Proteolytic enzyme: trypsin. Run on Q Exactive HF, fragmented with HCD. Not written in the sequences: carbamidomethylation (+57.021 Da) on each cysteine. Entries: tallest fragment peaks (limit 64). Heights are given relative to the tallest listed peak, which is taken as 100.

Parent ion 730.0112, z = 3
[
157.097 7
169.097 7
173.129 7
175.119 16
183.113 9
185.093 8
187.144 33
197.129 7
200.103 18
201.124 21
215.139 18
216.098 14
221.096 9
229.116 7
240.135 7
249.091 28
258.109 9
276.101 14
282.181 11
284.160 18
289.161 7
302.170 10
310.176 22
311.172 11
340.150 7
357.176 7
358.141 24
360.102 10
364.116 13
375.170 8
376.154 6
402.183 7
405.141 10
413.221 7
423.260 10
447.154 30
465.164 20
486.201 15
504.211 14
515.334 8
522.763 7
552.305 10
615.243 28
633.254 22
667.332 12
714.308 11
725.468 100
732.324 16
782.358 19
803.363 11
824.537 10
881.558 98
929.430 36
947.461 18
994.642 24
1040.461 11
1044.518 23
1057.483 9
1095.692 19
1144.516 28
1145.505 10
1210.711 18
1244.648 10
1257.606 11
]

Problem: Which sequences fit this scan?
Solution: EVM[Oxidation]QEVAQLSQFDDELYK (almost certain, 99%)

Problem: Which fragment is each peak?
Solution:
mz,ion
201.124,a2
229.116,b2
310.176,y2
357.176,int(QEV)
358.141,b3-H2O
360.102,int(DDE)
375.170,int(VM[Oxidation]Q)
376.154,b3
405.141,int(M[Oxidation]QE)
423.260,y3
486.201,b4-H2O
504.211,b4
552.305,y4
615.243,b5-H2O
633.254,b5
667.332,y5
714.308,b6-H2O
732.324,b6
782.358,y6
803.363,b7
929.430,y7
1040.461,y8-NH3
1057.483,y8
1144.516,y9
1257.606,y10
Probable co-eluting peptide: M[Oxidation]TDTIGVPILLNR (2+), giving y1 175.119, b2 249.091, y2 289.161, b3 364.116, b4 465.164, y4 515.334, y6 725.468, y7 824.537, y8 881.558, y9 994.642, y10 1095.692, y11 1210.711